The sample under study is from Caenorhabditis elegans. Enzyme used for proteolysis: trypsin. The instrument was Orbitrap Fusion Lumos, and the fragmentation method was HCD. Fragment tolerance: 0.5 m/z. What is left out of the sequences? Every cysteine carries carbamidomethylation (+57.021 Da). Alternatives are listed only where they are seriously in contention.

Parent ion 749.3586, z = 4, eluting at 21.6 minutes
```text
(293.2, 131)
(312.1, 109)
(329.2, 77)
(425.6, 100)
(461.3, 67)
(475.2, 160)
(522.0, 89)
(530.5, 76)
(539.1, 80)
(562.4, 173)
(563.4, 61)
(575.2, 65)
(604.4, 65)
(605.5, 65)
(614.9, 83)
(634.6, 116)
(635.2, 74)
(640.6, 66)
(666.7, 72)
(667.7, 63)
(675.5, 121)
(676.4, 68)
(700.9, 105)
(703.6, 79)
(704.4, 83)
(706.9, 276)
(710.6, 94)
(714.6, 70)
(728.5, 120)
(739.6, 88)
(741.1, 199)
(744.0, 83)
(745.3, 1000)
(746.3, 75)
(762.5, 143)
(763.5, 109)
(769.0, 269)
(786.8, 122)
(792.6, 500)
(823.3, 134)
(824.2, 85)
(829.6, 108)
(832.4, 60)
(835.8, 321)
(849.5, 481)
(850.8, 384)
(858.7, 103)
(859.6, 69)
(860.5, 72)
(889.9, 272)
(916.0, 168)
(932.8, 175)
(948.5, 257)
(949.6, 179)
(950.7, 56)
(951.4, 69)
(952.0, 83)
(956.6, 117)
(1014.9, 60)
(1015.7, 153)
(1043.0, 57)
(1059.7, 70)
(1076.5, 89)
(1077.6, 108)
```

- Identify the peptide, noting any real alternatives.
  QAEYEAADARDQANEANAQVSSLTSAKR - 99%

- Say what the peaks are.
  461.3 y4
562.4 y5
675.5 y6
762.5 y7
849.5 y8
948.5 y9
1076.5 y10
539.1 y10++
932.8 y26+++
329.2 b3
710.6 b13++
312.1 b3-NH3
604.4 b5-NH3
860.5 b8-H2O
563.4 y5 isotope
676.4 y6 isotope

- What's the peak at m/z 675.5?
  At m/z 675.5: y6, corresponding to the last 6 residues (LTSAKR), charge 1+.

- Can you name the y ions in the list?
  y4, y5, y6, y7, y8, y9, y10 and y26.

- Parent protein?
  Myosin-4 (unc-54, P02566), residues 1710 to 1737.